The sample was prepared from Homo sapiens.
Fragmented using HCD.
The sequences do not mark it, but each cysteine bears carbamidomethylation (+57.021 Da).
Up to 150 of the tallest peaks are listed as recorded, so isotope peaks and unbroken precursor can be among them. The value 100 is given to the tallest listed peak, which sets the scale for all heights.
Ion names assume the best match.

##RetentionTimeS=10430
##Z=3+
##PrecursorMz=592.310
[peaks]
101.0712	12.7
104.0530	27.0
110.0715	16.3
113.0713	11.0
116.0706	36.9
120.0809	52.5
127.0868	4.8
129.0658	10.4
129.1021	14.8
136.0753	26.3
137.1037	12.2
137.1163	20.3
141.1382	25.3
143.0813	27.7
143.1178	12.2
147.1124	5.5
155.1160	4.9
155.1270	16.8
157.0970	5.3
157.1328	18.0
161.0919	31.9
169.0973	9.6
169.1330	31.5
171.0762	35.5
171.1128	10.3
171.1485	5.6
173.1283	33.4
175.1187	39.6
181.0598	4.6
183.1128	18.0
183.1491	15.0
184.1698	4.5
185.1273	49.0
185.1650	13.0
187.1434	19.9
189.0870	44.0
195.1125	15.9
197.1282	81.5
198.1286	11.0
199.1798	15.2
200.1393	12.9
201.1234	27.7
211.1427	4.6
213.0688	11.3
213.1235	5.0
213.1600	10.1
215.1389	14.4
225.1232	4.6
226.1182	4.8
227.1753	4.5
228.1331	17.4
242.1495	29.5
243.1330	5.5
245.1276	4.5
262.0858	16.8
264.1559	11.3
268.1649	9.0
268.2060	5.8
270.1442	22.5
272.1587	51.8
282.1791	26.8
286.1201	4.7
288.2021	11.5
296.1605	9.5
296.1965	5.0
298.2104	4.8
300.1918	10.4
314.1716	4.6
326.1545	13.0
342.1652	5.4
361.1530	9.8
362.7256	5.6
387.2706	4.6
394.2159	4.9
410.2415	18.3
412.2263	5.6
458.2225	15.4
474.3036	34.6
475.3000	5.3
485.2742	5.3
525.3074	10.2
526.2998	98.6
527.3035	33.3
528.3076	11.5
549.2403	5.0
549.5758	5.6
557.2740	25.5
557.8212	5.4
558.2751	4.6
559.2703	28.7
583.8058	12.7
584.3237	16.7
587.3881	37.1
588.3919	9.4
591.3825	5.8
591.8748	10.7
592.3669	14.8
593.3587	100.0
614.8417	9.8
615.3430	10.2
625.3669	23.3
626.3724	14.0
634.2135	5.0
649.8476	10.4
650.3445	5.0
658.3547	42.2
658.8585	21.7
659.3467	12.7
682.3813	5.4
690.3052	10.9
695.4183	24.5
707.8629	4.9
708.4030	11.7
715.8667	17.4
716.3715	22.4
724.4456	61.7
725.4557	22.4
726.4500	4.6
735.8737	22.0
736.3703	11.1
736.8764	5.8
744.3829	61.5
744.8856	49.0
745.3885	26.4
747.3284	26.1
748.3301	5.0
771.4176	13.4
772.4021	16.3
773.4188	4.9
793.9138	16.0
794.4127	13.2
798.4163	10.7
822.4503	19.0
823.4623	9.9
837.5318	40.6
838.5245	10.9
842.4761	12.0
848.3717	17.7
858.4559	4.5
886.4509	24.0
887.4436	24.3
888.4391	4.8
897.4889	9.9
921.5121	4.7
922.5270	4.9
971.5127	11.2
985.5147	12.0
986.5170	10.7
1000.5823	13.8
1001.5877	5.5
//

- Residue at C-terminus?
  Arginine, i.e. R.

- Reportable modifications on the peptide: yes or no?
  Yes, it has deamidation on N5.

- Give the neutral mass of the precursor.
  The expression (m/z − 1.00728) × 3 evaluates to 1773.908 Da.

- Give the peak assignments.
  110.0715  imm. H
136.0753  imm. Y
161.0919  a2
171.0762  b2-H2O
175.1187  y1
189.0870  b2
270.1442  b3-H2O
282.1791  internal LSV-H2O
288.2021  y2
300.1918  internal LSV
362.7256  y6++
387.2706  y3
474.3036  y4
557.8212  y9++
587.3881  y5
588.3919  y5 13C
614.8417  y10++
615.3430  y10++ 13C
649.8476  y11-NH3++
650.3445  y11-NH3++ 13C
658.3547  y11++
658.8585  y11++ 13C
715.8667  y12++
716.3715  y12++ 13C
724.4456  y6
735.8737  y13-NH3++
736.3703  y13-NH3++ 13C
736.8764  y13-NH3++ 13C2
744.3829  y13++
744.8856  y13++ 13C
745.3885  y13++ 13C2
793.9138  y14++
794.4127  y14++ 13C
837.5318  y7
1000.5823  y8
1001.5877  y8 13C

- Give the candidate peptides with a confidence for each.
  STVGN[Deamidated]SNNYLHLSVLR
Probability correct: 95%

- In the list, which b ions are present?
  b2.

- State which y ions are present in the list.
  y1, y2, y3, y4, y5, y6, y7, y8, y9, y10, y11, y12, y13 and y14.

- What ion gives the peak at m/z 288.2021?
  Ion: y2. m/z: 288.2021. Corresponds to the last 2 residues (LR), charge 1+.

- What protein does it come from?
  Complement C3 (C3, P01024), residues 447 to 462.